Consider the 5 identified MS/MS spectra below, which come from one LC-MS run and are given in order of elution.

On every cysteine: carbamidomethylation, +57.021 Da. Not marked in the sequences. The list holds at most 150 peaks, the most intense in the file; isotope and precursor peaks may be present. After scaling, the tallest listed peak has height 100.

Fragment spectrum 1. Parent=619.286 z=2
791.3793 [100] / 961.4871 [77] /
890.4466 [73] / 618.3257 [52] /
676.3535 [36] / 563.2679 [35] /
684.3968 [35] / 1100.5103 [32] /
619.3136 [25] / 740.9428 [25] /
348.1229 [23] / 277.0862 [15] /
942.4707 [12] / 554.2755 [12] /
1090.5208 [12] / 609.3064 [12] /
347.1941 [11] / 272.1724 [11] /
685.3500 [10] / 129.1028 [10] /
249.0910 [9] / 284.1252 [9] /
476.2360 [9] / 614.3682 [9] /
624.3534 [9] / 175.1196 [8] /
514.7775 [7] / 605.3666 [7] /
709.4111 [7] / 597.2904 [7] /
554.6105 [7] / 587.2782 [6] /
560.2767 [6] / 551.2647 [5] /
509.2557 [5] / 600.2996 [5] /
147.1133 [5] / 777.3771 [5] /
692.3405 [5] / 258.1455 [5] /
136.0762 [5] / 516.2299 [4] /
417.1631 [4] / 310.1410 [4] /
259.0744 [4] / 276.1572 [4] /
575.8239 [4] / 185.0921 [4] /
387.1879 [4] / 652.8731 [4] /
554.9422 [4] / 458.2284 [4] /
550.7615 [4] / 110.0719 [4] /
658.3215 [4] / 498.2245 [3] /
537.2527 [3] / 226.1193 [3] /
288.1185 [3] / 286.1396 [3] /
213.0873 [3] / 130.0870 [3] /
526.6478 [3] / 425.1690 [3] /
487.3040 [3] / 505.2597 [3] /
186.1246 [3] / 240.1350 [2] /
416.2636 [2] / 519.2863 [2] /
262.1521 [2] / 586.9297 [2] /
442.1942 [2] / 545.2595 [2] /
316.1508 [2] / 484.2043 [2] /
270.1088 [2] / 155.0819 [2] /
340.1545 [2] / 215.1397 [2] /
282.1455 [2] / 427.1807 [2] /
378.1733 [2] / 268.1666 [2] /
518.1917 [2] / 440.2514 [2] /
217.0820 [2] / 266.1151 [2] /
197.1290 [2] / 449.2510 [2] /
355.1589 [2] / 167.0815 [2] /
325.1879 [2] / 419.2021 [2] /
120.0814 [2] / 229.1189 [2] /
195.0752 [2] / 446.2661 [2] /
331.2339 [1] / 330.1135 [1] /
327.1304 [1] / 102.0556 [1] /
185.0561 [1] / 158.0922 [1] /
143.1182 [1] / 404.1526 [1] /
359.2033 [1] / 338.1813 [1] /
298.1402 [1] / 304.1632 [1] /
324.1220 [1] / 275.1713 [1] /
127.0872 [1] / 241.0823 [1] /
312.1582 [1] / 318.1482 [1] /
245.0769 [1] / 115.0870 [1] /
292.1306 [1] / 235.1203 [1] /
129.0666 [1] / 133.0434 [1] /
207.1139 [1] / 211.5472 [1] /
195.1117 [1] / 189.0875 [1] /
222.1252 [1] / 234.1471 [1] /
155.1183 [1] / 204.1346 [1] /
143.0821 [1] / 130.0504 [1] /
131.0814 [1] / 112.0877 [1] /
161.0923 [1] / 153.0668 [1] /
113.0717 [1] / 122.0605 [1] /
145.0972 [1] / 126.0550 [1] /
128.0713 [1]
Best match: M[Oxidation]EAVDISEAEK 0.99
Formula: C50H84N12O22S | Monoisotopic mass: 1236.5544 Da | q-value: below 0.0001
Peak labels:
  791.38 y7
  961.49 y9
  890.45 y8
  676.35 y6
  563.27 y5
  348.12 b3
  277.09 b2
  1090.52 y10
  347.19 y3
  129.10 y1-H2O
  249.09 a2
  284.13 b3-CH4SO
  476.24 y4
  147.11 y1
  258.15 y2-H2O
  417.16 int SEAE
  259.07 b2-H2O
  276.16 y2
  387.19 y7-H2O++
  458.23 y4-H2O
  498.22 b5-CH4SO
  537.25 y10-NH3++
  288.12 int SEA
  286.14 int AVD
  213.09 b2-CH4SO
  130.09 y1-NH3
  545.26 y5-H2O
  316.15 int DIS
  270.11 int SEA-H2O
  217.08 int SE
  229.12 int DI
  330.11 b3-H2O
  102.06 E immonium
  298.14 int DIS-H2O
  189.09 int SE-CO

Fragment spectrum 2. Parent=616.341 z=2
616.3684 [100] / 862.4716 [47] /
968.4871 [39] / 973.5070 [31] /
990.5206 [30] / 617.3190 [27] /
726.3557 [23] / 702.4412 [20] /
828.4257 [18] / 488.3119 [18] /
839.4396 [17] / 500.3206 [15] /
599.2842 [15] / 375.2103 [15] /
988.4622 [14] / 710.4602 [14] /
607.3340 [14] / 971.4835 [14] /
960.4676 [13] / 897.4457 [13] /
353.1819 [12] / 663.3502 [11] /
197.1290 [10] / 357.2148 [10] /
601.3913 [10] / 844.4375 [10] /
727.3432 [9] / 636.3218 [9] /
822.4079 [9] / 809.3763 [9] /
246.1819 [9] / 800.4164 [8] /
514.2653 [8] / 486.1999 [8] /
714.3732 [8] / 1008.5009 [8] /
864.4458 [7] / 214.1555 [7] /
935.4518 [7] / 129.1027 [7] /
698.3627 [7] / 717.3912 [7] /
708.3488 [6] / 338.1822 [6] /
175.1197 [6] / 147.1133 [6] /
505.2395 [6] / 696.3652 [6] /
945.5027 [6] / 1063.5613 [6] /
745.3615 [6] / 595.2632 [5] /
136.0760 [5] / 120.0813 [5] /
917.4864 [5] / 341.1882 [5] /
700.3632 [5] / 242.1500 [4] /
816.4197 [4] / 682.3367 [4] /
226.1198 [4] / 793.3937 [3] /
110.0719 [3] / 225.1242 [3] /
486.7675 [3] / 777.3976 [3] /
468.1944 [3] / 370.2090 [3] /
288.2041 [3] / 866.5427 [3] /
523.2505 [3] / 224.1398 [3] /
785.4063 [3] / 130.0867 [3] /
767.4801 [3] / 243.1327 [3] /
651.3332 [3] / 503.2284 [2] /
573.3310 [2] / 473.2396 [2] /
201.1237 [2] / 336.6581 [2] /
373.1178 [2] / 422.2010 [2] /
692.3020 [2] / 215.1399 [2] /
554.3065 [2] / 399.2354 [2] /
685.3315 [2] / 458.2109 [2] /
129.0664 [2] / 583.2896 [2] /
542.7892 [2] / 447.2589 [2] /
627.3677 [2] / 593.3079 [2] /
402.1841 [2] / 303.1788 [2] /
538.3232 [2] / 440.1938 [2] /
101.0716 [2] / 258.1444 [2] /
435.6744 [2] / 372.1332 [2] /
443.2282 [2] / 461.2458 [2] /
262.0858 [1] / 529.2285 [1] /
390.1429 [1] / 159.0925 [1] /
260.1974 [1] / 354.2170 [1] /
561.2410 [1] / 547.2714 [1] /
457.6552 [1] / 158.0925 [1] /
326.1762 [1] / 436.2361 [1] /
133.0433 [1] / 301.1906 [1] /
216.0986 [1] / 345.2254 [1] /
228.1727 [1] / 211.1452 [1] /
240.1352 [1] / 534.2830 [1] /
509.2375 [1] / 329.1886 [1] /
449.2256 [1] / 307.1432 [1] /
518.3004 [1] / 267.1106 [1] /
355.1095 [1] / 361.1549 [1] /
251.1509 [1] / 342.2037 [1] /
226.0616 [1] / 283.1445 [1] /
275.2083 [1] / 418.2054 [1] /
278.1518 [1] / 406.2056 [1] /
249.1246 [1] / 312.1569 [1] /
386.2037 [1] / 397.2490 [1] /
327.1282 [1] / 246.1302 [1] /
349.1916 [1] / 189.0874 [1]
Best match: QLQCTILEVK 0.99
Formula: C53H94N14O17S | Monoisotopic mass: 1230.6642 Da | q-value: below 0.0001 | Protein: Eukaryotic translation initiation factor 5B (BN1205_031600, B9QNC2) | Position in protein: 777-786 | Protein's organism: Toxoplasma gondii
Peak labels:
  862.47 y7
  968.49 b8-H2O
  973.51 y8-NH3
  726.36 b6-H2O
  702.44 y6
  488.31 y4
  839.44 b7-H2O
  607.33 precursor-H2O++
  353.18 b3-NH3
  197.13 int TI-H2O
  357.21 y3-H2O
  601.39 y5
  727.34 b6-NH3
  246.18 y2
  214.16 a2
  129.10 y1-H2O
  147.11 y1
  242.15 b2
  225.12 b2-NH3
  486.77 y8-H2O++
  370.21 b3
  224.14 b2-H2O
  130.09 y1-NH3
  243.13 int LE
  503.23 int LQCT
  215.14 int TI
  402.18 int LQC
  101.07 a1
  372.13 int QCT-H2O
  262.09 int CT
  390.14 int QCT
  133.04 C(cam) immonium
  228.17 y2-H2O
  342.20 int LEV
Probably mixed in: DRLEVTNCFPLPQKK, 3+, precursor 615.66. Ions: y2 275.21, y4 500.32, b4 514.27, y6 710.46, b7 828.43

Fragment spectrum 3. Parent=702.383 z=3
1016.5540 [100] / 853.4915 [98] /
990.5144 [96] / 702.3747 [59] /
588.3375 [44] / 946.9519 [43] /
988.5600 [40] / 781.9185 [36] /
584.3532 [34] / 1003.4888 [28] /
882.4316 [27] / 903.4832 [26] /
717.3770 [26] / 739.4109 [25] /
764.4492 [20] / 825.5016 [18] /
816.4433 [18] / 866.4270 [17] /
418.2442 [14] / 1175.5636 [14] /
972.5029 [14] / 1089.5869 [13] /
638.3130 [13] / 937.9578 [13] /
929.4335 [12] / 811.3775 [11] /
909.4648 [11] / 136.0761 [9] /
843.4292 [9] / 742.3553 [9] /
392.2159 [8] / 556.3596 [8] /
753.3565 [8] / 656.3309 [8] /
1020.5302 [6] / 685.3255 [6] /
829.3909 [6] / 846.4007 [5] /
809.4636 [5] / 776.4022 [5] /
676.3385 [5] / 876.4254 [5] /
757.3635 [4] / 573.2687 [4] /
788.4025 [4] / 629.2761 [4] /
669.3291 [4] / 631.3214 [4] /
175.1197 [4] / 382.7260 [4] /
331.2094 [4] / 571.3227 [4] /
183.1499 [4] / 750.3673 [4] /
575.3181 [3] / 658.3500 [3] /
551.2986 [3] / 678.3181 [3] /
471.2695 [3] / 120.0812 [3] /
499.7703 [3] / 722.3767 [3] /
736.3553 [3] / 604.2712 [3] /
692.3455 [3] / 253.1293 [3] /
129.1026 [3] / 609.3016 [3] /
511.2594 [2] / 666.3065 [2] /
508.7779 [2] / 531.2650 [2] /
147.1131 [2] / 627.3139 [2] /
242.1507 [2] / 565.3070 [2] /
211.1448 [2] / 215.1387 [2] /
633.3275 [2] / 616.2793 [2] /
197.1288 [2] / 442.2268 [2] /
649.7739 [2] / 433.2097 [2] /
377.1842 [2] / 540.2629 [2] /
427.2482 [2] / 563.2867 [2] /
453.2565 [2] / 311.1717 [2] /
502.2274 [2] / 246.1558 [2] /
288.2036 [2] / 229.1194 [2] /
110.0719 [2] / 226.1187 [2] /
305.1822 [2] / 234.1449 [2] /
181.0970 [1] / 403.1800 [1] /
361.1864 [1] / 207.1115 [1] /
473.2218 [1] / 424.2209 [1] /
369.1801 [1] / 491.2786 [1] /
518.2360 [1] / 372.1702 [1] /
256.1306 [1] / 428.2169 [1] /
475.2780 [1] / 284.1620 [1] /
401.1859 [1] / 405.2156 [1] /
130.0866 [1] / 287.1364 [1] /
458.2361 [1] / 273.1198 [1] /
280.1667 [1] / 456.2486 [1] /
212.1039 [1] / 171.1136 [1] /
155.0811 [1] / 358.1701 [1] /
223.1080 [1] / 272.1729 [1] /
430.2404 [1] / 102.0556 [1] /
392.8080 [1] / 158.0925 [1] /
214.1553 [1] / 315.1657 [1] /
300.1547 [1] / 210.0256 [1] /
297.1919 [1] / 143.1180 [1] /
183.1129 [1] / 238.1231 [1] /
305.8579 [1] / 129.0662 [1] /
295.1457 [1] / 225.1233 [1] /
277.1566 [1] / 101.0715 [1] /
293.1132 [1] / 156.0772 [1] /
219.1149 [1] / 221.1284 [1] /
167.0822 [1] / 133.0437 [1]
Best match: RGGISIPTAYVSSVEPVSASK 0.99
Formula: C92H153N25O31 | Monoisotopic mass: 2104.1164 Da | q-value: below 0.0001 | Protein: Histone arginine methyltransferase PRMT5 (BN1205_030240, B9QN11) | Position in protein: 753-773 | Protein's organism: Toxoplasma gondii
Peak labels:
  1016.55 b10
  853.49 b9
  990.51 y10
  588.34 y6
  988.56 a10
  584.35 b6
  903.48 y9
  717.38 y7
  764.45 b8-H2O
  825.50 a9
  816.44 y8
  418.24 b9-H2O++
  972.50 y10-H2O
  1089.59 y11
  136.08 Y immonium
  392.22 y4
  556.36 a6
  382.73 b8-H2O++
  183.15 int IP-CO
  471.27 b5
  499.77 b10-H2O++
  129.10 y1-H2O
  508.78 b10++
  147.11 y1
  211.14 int IP
  197.13 int PV
  433.21 int PTAY
  427.25 b9++
  453.26 b5-H2O
  229.12 int VE
  305.18 y3
  234.14 y2
  403.18 int SSVE
  491.28 y5
  284.16 b6-NH3++
  130.09 y1-NH3
  171.11 int GI
  102.06 E immonium
  315.17 int GGIS
  143.12 int GI-CO

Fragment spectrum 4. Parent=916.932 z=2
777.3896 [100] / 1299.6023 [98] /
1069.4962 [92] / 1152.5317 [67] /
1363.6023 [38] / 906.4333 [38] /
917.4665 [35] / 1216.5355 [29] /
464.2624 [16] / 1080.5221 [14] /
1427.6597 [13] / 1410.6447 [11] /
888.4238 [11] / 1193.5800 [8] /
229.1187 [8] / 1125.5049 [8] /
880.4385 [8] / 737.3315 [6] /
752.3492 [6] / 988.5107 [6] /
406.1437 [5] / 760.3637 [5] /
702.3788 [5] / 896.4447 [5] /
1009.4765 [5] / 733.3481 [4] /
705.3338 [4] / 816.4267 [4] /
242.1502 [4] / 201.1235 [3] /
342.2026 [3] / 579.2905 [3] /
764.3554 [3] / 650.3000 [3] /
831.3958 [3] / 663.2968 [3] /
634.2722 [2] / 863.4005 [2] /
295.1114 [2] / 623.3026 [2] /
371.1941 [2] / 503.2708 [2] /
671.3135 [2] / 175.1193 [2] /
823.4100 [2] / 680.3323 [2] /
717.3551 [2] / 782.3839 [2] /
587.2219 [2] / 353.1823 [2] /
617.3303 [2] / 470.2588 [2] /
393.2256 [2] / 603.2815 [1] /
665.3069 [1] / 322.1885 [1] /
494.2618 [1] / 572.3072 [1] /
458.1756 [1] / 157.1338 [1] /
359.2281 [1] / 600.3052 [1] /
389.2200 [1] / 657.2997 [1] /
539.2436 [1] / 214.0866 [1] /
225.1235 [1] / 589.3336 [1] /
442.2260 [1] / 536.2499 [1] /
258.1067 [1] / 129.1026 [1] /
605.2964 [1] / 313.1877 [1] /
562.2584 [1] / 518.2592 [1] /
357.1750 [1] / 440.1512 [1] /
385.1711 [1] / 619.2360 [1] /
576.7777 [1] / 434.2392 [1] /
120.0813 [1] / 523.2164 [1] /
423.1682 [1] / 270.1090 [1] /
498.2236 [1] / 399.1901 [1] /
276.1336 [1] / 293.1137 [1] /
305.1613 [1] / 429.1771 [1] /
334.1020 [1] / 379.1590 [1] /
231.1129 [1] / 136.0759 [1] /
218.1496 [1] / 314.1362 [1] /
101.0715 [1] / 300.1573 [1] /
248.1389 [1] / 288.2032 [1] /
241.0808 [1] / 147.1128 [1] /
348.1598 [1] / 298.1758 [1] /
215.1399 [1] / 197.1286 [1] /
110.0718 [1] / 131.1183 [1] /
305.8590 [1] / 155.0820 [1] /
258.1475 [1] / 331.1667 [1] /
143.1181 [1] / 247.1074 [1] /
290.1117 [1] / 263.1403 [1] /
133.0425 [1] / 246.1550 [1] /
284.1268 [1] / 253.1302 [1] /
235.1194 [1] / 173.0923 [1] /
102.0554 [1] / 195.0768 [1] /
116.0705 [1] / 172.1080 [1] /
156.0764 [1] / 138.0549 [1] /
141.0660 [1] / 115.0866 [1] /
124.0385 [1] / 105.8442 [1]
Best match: VELQFM[Oxidation]YEPTDAAFR 0.99
Formula: C83H121N19O26S | Monoisotopic mass: 1831.8451 Da | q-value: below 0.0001
Peak labels:
  777.39 y7
  1299.60 y11-CH4SO
  1069.50 y9
  1152.53 y10-CH4SO
  1363.60 y11
  906.43 y8
  1216.54 y10
  464.26 y4
  1427.66 y12-CH4SO
  888.42 y8-H2O
  229.12 b2
  737.33 y12-H2O++
  760.36 y7-NH3
  242.15 int LQ
  201.12 a2
  342.20 b3
  579.29 y5
  295.11 int FM[Oxidation]
  371.19 int ELQ
  175.12 y1
  680.33 y6
  587.22 int FM[Oxidation]YE
  353.18 int ELQ-H2O
  617.33 b5
  470.26 b4
  393.23 y3
  603.28 int PTDAAF
  322.19 y2
  458.18 int FM[Oxidation]Y
  600.31 b5-NH3
  389.22 int LQF
  589.33 a5
  258.11 int DAA
  562.26 y5-NH3
  518.26 int ELQF
  440.15 int M[Oxidation]YE
  385.17 int PTDA
  120.08 F immonium
  423.17 int QFM[Oxidation]
  276.13 int QF
  293.11 int YE
  305.16 y2-NH3
  136.08 Y immonium
  314.14 int PTD
  101.07 Q immonium
  248.14 int QF-CO
  102.06 E immonium

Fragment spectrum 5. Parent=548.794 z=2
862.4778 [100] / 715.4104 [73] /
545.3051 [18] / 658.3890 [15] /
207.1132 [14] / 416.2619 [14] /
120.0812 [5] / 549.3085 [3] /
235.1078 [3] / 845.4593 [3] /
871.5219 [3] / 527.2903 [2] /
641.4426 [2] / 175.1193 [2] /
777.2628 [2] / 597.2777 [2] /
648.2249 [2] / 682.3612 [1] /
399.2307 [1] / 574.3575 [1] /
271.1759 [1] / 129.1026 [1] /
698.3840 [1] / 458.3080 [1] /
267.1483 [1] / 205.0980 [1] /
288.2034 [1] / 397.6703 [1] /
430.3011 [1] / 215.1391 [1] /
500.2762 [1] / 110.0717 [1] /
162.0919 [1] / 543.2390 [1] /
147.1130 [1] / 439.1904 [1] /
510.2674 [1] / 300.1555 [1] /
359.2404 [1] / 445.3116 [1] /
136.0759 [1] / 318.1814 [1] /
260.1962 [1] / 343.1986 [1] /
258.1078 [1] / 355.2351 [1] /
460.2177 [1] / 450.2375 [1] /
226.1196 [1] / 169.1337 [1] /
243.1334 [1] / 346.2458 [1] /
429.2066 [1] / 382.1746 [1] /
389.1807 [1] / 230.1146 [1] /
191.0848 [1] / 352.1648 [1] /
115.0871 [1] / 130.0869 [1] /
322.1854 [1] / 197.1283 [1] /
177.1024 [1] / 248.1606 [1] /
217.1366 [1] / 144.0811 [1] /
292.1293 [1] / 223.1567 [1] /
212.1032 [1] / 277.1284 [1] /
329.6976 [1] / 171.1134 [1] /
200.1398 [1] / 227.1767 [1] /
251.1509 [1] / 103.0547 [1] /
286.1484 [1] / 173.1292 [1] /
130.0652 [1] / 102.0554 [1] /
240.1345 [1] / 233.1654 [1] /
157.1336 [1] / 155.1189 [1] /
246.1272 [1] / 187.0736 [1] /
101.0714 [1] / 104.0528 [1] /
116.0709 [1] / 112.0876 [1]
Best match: SFFGLEGALR 0.99
Formula: C51H77N13O14 | Monoisotopic mass: 1095.5713 Da | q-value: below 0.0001
Peak labels:
  862.48 y8
  715.41 y7
  545.31 y5
  658.39 y6
  207.11 a2
  416.26 y4
  120.08 F immonium
  235.11 b2
  845.46 y8-NH3
  527.29 y5-H2O
  175.12 y1
  271.18 y2-NH3
  698.38 y7-NH3
  205.10 int FG
  288.20 y2
  215.14 int LE-CO
  300.16 int GLE
  359.24 y3
  318.18 int FGL
  258.11 int EGA
  243.13 int LE
  382.17 b3
  352.16 int FFG
  177.10 int FG-CO
  329.70 y6++
  171.11 int GL
  102.06 E immonium
  187.07 int EG
  112.09 R-NH3 immonium

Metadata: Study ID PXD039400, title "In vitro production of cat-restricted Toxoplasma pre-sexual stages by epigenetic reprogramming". The study covers Homo sapiens and Toxoplasma gondii RH. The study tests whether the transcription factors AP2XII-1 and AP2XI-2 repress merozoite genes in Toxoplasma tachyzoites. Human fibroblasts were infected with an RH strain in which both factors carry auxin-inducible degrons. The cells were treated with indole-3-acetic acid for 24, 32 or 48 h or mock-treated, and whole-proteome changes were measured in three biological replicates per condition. Sample details: strain: RH AP2XII-1 mAID / AP2XI-2 mAID; material: infected human foreskin fibroblast cells; genotype: AP2XII-1 and AP2XI-2 conditional double knockdown (auxin-inducible degron); treatment: indole-3-acetic acid (AP2 depletion); time: 48 h; medium: DMEM with 10% fetal bovine serum. The peptides result from digestion with trypsin. Run on Q Exactive HF.